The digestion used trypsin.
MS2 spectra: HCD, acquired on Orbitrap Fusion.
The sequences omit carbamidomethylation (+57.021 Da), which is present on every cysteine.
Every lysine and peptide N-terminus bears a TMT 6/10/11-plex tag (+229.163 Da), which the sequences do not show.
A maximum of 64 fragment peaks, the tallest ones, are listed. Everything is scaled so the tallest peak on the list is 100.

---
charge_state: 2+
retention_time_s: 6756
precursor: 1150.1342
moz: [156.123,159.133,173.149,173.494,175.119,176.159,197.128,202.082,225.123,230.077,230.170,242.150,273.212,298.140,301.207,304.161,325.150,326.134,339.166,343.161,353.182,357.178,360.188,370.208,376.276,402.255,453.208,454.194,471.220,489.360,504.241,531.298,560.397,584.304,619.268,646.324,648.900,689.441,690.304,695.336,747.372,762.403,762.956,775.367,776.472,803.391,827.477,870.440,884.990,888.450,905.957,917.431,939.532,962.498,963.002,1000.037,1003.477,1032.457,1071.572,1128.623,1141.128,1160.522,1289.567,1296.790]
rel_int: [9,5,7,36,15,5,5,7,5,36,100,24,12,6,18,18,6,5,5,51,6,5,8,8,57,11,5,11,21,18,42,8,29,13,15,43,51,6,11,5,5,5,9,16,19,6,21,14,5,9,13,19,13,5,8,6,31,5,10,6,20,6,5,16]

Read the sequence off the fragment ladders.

A neutral mass of 2298.254 Da follows from the precursor at m/z 1150.1342 with charge 2+.

Take water plus a proton (19.018) as the start and read the y series from the C-terminus:
y1 376.276: +357.258 = K(+229.16)
y2 489.360: +113.084 = L/I
y3 560.397: +71.037 = A
y4 689.441: +129.044 = E
y5 776.472: +87.031 = S
y6 939.532: +163.060 = Y
y7 1296.790: +357.258 = K(+229.16)
Interval from the last y ion to the full peptide (MH+): 1002.47 = a stretch that the mass alone does not identify

Start at 1.007 (a proton) and follow the b series from the N-terminus:
b1 301.207: +300.200 = A with the terminal +229.16
b2 402.255: +101.048 = T
b3 531.298: +129.043 = E
b4 646.324: +115.026 = D
b5 775.367: +129.043 = E
b6 888.450: +113.083 = L/I
b7 1003.477: +115.027 = D

The peptide matched here is ATEDELDKYSEALK; its mass is calculated as 2298.256 Da. The masses do not tell L from I, so that choice is not read from the ladders.

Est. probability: 0.99
Annotation: 230.170 -> whole tag; 273.212 -> a1; 301.207 -> b1; 376.276 -> y1; 402.255 -> b2; 489.360 -> y2; 531.298 -> b3; 560.397 -> y3; 646.324 -> b4; 648.900 -> y7^2; 689.441 -> y4; 747.372 -> a5; 762.403 -> b9^2; 762.956 -> y9^2; 775.367 -> b5; 776.472 -> y5; 827.477 -> y10^2; 870.440 -> b11^2; 884.990 -> y11^2; 888.450 -> b6; 905.957 -> b12^2; 939.532 -> y6; 962.498 -> b13^2; 963.002 -> b13^2 13C; 1000.037 -> y13^2; 1003.477 -> b7; 1141.128 -> precursor-H2O^2; 1296.790 -> y7